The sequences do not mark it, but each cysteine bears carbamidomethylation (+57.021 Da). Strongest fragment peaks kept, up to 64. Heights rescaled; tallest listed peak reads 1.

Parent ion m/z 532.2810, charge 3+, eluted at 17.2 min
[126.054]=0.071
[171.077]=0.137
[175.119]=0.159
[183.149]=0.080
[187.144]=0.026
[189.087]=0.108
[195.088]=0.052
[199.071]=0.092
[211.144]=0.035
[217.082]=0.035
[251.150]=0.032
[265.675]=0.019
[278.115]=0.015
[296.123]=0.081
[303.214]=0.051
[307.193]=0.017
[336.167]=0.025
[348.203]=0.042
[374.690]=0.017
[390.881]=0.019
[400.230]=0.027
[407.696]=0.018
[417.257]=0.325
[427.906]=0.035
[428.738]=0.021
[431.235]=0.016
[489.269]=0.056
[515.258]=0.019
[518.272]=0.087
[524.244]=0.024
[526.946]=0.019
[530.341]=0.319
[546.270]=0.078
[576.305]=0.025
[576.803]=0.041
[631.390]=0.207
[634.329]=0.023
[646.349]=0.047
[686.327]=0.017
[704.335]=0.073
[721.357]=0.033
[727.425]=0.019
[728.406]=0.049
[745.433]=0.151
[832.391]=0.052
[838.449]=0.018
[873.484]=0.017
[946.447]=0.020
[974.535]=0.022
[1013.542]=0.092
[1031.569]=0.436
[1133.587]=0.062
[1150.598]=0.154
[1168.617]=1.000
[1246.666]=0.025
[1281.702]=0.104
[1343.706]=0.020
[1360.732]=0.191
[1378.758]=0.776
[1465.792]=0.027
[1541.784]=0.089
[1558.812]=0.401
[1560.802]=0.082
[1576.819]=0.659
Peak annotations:
y1: 175.119
PL-CO internal: 183.149
a2: 189.087
HG internal: 195.088
b2-H2O: 199.071
PL internal: 211.144
b2: 217.082
LH internal: 251.150
y4²⁺: 265.675
b3-H2O: 296.123
y2: 303.214
y5-H2O²⁺: 307.193
PLH internal: 348.203
y3-NH3: 400.230
y3: 417.257
y11³⁺: 427.906
y7-NH3²⁺: 428.738
y13³⁺: 489.269
b10-H2O²⁺: 524.244
y4: 530.341
b5-H2O: 546.270
y10-NH3²⁺: 576.305
y5: 631.390
PLHGTQ internal: 634.329
b7-H2O: 704.335
y6-H2O: 727.425
y6-NH3: 728.406
y6: 745.433
b8-H2O: 832.391
y7: 873.484
b9-H2O: 946.447
y8: 974.535
y9-H2O: 1013.542
y9: 1031.569
y10-H2O: 1150.598
y10: 1168.617
y11: 1281.702
y12-H2O: 1360.732
y12: 1378.758
y13: 1465.792
First choice: ESPLHGTQNTINKR
Conf.: high, 99%
PTMs: none; Formula: C66H111N23O23; Precursor error: -0.7 ppm; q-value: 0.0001; Source protein: Avidin (AVD, P02701); Neutral mass: 1593.821 Da; Order not fixed by the main ion series: none

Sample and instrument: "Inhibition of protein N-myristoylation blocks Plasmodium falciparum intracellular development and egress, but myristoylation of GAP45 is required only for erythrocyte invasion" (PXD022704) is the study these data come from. Sample: Plasmodium falciparum 3D7. For digestion, trypsin was used. The instrument in this experiment was Q Exactive.